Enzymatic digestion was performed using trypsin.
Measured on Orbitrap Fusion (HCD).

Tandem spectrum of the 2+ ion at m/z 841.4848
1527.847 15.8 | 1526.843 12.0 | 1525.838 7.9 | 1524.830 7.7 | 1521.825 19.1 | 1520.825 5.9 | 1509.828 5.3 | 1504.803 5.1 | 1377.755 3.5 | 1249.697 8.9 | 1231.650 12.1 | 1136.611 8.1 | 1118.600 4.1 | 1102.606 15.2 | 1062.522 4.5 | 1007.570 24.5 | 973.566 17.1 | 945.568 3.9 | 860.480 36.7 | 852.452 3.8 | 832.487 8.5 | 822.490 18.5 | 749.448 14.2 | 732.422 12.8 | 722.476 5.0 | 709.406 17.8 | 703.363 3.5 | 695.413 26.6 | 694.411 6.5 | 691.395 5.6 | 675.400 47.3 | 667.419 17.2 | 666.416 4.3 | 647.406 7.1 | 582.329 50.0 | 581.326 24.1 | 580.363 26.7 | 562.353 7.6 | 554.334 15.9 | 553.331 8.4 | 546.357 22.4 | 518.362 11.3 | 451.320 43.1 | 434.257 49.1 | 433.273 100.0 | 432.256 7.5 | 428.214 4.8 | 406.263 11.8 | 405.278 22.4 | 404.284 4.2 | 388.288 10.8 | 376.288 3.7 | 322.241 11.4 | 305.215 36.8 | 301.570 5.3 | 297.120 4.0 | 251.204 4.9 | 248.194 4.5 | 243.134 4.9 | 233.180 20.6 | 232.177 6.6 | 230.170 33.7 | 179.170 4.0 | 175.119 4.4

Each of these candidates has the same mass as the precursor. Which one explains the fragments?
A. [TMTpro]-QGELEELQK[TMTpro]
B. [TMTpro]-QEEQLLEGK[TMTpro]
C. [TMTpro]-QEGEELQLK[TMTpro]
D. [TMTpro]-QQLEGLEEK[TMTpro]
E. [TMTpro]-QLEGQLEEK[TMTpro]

E, sequence [TMTpro]-QLEGQLEEK[TMTpro].

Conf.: confident
Matched peaks: int(LE) = 243.134, whole tag = 305.215, a_1 = 405.278, int(LEGQ) = 428.214, b_1 = 433.273, y_1 = 451.320, a_2 = 518.362, b_2 = 546.357, y_2-H2O = 562.353, y_2 = 580.363, a_3 = 647.406, b_3 = 675.400, y_3-H2O = 691.395, y_3 = 709.406, b_4 = 732.422, y_4 = 822.490, p-H2O 2+ = 832.487, b_5 = 860.480, a_6 = 945.568, b_6 = 973.566, y_6 = 1007.570, b_7 = 1102.606, y_7-H2O = 1118.600, y_7 = 1136.611, b_8 = 1231.650, y_8 = 1249.697